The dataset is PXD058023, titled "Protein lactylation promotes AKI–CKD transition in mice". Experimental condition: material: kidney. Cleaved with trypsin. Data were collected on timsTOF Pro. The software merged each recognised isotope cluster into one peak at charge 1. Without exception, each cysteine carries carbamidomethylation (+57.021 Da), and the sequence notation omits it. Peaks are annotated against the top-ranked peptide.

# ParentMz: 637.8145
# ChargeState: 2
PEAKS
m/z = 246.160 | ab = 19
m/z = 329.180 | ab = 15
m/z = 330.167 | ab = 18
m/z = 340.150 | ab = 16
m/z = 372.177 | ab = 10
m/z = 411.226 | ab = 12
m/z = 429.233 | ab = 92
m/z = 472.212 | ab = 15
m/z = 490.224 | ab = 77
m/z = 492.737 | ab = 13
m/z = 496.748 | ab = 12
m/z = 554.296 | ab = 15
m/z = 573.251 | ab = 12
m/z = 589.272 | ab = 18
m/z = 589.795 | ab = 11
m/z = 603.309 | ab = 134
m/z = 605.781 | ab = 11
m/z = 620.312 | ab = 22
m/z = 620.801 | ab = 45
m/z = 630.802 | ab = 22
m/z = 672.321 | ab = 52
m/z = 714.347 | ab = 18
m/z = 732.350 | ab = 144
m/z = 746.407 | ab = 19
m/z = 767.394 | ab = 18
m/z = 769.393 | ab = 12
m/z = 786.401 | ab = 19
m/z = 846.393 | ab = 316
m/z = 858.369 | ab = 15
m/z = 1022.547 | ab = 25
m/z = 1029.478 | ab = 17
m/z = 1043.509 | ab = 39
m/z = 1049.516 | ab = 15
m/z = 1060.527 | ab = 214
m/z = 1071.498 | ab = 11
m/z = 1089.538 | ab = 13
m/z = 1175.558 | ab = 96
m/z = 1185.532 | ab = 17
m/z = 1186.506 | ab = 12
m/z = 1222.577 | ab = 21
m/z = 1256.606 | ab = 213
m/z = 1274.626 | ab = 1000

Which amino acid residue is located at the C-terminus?
Arginine, R.

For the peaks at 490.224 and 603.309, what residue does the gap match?
The step is 113.085; leucine or isoleucine (L/I) has residue mass 113.084 and matches it.

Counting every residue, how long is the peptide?
Peptide length = 10 residues.

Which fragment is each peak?
246.16 -> y2 | 329.18 -> internal-K[+86.0368]N | 330.17 -> internal-DK[+86.0368] | 372.18 -> internal-EIE | 411.23 -> b3-H2O | 429.23 -> b3 | 472.21 -> y4-H2O | 490.22 -> y4 | 573.25 -> internal-DK[+86.0368]NE | 603.31 -> y5 | 672.32 -> b5 | 714.35 -> y6-H2O | 732.35 -> y6 | 767.39 -> b6-H2O | 846.39 -> y7 | 1029.48 -> b8 | 1043.51 -> y8-NH3 | 1060.53 -> y8 | 1175.56 -> y9 | 1274.63 -> prec

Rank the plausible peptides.
VDK[+86.0368]NEIEDAR
Probability correct: 0.90

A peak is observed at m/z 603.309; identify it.
m/z 603.309 = y5; the last 5 residues (IEDAR), charge 1+.

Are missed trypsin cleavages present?
No missed cleavages.